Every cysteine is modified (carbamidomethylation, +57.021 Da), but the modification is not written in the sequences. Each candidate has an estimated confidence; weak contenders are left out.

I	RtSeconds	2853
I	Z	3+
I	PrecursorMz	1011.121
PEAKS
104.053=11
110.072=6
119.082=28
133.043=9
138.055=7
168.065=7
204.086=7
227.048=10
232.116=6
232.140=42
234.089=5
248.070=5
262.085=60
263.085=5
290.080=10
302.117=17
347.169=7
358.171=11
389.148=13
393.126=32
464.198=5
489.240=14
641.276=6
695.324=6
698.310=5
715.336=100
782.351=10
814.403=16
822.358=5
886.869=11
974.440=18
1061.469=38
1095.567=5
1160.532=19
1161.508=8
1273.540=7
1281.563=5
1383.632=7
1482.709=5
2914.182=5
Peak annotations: immonium M (104.053), immonium H (110.072), immonium C(cam) (133.043), y2 (232.140), a2 (234.089), internal-SC (248.070), b2 (262.085), internal-CE (290.080), y3 (347.169), y7^2 (358.171), internal-CEV (389.148), b3 (393.126), y5 (489.240), y7-17 (698.310), y7 (715.336), y8 (814.403), b14^2 (822.358), y9 (974.440), y10 (1061.469), y11 (1160.532), b11 (1273.540)
Sequence: TCMVSGWSNHLPICEVVSCVPEAADGR
Match confidence: 99%
Could also be: none
Molecular formula: C126H199N37O42S4; Matched intensity: 73%; Bond coverage: 12 of 26; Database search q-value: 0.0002; Source protein: Complement factor H (cfhl5, A0ABM3CBB4); Position in protein: 146-172; Observed mass: 3030.341 Da; Residues the ladder does not order: T1-C2, V4-L11, P12-C14, E15-V16, P21-E22, G26-R27

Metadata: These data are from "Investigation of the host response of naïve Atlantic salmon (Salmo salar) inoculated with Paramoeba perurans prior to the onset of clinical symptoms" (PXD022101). The sample was sourced from Salmo salar. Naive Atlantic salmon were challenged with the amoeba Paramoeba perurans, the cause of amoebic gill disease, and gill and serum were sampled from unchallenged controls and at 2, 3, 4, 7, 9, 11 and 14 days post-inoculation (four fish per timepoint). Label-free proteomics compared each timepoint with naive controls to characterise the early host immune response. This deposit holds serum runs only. Sample conditions: material: blood serum. Peptides were generated by digestion with trypsin. How were the spectra acquired? On Q Exactive, using HCD.